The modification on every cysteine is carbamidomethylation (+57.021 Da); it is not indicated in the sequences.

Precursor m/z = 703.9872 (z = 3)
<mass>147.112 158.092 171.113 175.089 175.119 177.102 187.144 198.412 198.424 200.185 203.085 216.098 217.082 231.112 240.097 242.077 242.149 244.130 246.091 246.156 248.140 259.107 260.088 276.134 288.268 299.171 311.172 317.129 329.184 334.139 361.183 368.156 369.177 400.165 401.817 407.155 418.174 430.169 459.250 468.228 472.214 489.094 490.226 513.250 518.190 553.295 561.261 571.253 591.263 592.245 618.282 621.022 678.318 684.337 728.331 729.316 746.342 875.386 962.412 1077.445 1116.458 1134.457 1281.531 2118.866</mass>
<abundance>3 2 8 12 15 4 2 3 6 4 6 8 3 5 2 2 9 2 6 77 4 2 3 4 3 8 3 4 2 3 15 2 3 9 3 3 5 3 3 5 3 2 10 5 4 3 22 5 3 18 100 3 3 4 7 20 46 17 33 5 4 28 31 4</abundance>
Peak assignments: y(1) at 175.119 | y(2) at 246.156 | y(3) at 361.183 | y(4) at 490.226 | y(5) at 561.261 | y(6) at 618.282 | y(7) at 746.342 | y(8) at 875.386 | y(9) at 962.412 | y(10) at 1077.445 | y(11) at 1134.457 | y(12) at 1281.531 | b(2) at 203.085 | b(3) at 317.129 | b(4) at 418.174 | y(1)-NH3 at 158.092 | y(4)-H2O at 472.214 | y(7)-H2O at 728.331 | y(7)-NH3 at 729.316 | y(11)-H2O at 1116.458 | b(4)-H2O at 400.165 | b(5)-H2O at 513.250 | b(6)-NH3 at 571.253 | b(7)-NH3 at 684.337 | a(2) at 175.089 | int LG at 171.113 | int NT at 216.098 | int SE at 217.082 | int GDS-H2O at 242.077 | int IQ at 242.149 | int MN at 246.091 | int QF-CO at 248.140 | int GDS at 260.088 | int QF at 276.134 | int GIQ at 299.171 | int NTL-H2O at 311.172 | int NTL at 329.184 | int FGDS at 407.155
Rank 1: AMNTLGIQFGDSEQGAEDAR
Confidence: 99%
Competing matches: none found
PTMs: none
Molecular formula: C86H136N26O34S
Mass error: -1.7 ppm
Share of listed intensity explained: 85%
Observed mass: 2108.940 Da

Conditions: Organism of origin: Schistosoma mansoni. Protein digestion was performed with trypsin. Run on Q Exactive HF.